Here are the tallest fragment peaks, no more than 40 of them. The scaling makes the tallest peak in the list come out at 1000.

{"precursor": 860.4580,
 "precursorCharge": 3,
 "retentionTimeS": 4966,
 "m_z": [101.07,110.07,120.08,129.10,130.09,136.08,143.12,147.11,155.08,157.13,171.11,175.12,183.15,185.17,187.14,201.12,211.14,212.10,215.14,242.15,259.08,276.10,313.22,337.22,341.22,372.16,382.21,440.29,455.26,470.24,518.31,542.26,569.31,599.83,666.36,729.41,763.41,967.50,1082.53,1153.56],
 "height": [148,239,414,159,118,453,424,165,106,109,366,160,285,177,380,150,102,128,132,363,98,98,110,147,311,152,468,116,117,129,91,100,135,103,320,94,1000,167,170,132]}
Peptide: QM[+15.9949]LVPHGLLGPGPIAN[+0.9840]GFPPGGPGGPK
Conf.: 0.90
Modifications: oxidation on M2 and deamidation on N16
Elemental formula: C118H183N31O32S
Monoisotopic mass: 2578.3366 Da
Mass error: +6.0 ppm
Neutral mass: 2578.352 Da
Matched peaks:
147.11 → y1
455.26 → y5
569.31 → y7
666.36 → y8
763.41 → y9
382.21 → y9 2+
967.50 → y11
1082.53 → y12
1153.56 → y13
276.10 → b2
129.10 → y1-H2O
130.09 → y1-NH3
212.10 → b2-CH4SO
259.08 → b2-NH3
372.16 → b3-NH3
470.24 → b4-H2O
599.83 → b12-H2O 2+
101.07 → a1
143.12 → int GL-CO
155.08 → int GP
171.11 → int GL
183.15 → int PI-CO
211.14 → int PI
341.22 → int GLLG
518.31 → int PHGLL
110.07 → immonium H
120.08 → immonium F

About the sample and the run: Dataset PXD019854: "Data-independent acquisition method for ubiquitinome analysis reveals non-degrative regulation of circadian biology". Sample from Homo sapiens. Recorded for this sample: strain: U2OS; material: cells; treatment: MG132 (proteasome inhibitor); dose: 10 µM; time: 4 h; medium: DMEM with 10% fetal bovine serum; extract: diGly (K-ε-GG) antibody enrichment; fraction: pool P2. Proteolytic enzyme: trypsin. The fragmentation method was HCD, and the measurements were made on Q Exactive.